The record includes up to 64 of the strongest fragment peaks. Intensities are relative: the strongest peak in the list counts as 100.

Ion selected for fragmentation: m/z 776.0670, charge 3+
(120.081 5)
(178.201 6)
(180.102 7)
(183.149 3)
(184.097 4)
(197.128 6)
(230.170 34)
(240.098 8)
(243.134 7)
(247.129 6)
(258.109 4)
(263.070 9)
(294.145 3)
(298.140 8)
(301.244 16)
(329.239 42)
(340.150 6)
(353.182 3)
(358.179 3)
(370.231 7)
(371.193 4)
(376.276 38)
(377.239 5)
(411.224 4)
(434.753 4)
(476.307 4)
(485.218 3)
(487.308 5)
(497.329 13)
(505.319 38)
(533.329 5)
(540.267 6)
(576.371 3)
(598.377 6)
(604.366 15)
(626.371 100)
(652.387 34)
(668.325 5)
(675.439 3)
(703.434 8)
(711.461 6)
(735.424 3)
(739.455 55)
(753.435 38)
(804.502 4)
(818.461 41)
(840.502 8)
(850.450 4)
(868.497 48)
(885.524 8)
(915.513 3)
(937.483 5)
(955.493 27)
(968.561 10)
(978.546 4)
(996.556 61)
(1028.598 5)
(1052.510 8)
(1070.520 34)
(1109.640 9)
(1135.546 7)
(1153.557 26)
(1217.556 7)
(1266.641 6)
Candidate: (+229.16)-VPAELEQIM(+15.99)DSDTFEK(+229.16) (0.99)
Calculated mass: 2325.1816 Da | Precursor mass error: -1.0 ppm | Matched intensity: 82% | Species: Mus musculus | Precursor neutral mass: 2325.179 Da | Residues the ladder does not order: P2-A3, S11-D12
Peak assignments:
imm F	120.081
whole tag	230.170
EQ-H2O internal	240.098
EL internal	243.134
EQ internal	258.109
M(+15.99)D internal	263.070
PAE internal	298.140
a1	301.244
b1	329.239
LEQ-H2O internal	353.182
LEQ internal	371.193
y1	376.276
PAEL internal	411.224
y2-H2O	487.308
b3	497.329
y2	505.319
PAELE internal	540.267
a4	598.377
b4	626.371
y3	652.387
PAELEQ internal	668.325
a5	711.461
y4-H2O	735.424
b5	739.455
y4	753.435
a6	840.502
y5-H2O	850.450
b6	868.497
y6-H2O	937.483
y6	955.493
a7	968.561
b7-H2O	978.546
b7	996.556
y7-H2O	1052.510
y7	1070.520
b8	1109.640
y8-CH4SO	1153.557
y8	1217.556
y9-CH4SO	1266.641

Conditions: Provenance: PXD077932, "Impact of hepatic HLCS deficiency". Biological source: Mus musculus. Sample conditions: run type: fraction series; material: liver; genotype: Hlcs floxed; time: 24 h fasted; tmt mix: eGFP-injected control and iCre-injected Hlcs liver knockout; fraction: 16. For digestion, trypsin was used. Spectra were acquired by HCD fragmentation; the instrument was Orbitrap Fusion Lumos.